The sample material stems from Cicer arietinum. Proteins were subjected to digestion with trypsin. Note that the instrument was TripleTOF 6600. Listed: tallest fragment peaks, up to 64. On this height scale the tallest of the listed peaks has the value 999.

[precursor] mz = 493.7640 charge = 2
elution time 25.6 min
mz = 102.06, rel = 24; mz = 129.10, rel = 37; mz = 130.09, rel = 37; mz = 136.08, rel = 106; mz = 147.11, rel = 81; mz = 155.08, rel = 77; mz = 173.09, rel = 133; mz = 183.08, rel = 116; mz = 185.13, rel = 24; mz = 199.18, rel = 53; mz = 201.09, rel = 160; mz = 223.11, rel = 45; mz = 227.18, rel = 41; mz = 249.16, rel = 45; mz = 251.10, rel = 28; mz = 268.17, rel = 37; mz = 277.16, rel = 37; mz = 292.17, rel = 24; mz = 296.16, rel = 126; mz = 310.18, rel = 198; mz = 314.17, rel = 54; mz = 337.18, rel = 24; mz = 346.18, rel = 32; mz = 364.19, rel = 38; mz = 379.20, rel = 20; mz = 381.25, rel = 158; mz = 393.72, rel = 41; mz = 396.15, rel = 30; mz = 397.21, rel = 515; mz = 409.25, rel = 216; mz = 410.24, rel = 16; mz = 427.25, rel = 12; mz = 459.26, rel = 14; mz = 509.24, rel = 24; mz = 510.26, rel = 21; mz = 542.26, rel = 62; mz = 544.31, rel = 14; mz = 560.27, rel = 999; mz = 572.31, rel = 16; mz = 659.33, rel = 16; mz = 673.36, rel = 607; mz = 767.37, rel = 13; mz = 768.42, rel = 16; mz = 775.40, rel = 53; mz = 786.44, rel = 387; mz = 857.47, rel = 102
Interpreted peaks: 147.11 = y1 +K, 310.18 = y2 +Y, 397.21 = y3 +S, 560.27 = y4 +Y, 673.36 = y5 +L, 337.18 = y5^2, 786.44 = y6 +L, 393.72 = y6^2, 857.47 = y7 +A, 201.09 = b2 +EA, 314.17 = b3 +L, 427.25 = b4 +L, 129.10 = y1-H2O, 130.09 = y1-NH3, 292.17 = y2-H2O, 379.20 = y3-H2O, 542.26 = y4-H2O, 768.42 = y6-H2O, 183.08 = b2-H2O, 296.16 = b3-H2O, 409.25 = b4-H2O, 572.31 = b5-H2O, 659.33 = b6-H2O, 102.06 = a1, 173.09 = a2, 199.18 = LL-CO internal, 223.11 = YS-CO internal, 227.18 = LL internal, 249.16 = LY-CO internal, 251.10 = YS internal, 277.16 = LY internal, 346.18 = LYS-H2O internal, 364.19 = LYS internal, 136.08 = immonium Y
Possible sequences:
* EALLYSYK 0.99
Modifications: none | Share of listed intensity explained: 90% | Cleavages seen: 7 of 7 | Protein: Putative Pi starvation-induced protein (LOC101512261, O65757) | Organism: Cicer arietinum | Measured neutral mass: 985.513 Da | Order taken from the database: none